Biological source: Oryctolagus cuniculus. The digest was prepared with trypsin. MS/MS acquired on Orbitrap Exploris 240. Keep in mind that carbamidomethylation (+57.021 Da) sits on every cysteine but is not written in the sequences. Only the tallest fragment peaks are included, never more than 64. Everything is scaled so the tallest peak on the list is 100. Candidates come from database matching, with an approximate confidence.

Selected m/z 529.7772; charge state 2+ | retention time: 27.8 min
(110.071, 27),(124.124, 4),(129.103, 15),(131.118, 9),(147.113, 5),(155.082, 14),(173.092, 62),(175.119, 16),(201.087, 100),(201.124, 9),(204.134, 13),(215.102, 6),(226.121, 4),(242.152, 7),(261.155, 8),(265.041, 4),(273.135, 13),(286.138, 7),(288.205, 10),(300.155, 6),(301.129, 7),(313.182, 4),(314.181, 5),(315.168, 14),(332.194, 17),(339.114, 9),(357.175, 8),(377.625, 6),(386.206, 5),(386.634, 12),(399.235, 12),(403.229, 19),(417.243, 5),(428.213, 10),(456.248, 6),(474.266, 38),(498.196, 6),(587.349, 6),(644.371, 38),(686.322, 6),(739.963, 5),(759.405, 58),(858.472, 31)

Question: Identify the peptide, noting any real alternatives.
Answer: EAVGEADVLR
Conf.: fairly high
Next best: none close

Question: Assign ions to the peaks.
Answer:
173.092 a2
175.119 y1
201.087 b2
215.102 int(DV)
286.138 int(VGE)
288.205 y2
300.155 b3
357.175 b4
456.248 y9-H2O^2
759.405 y7
858.472 y8

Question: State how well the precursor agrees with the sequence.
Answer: The error is -0.5 ppm, given a calculated m/z of 529.7775.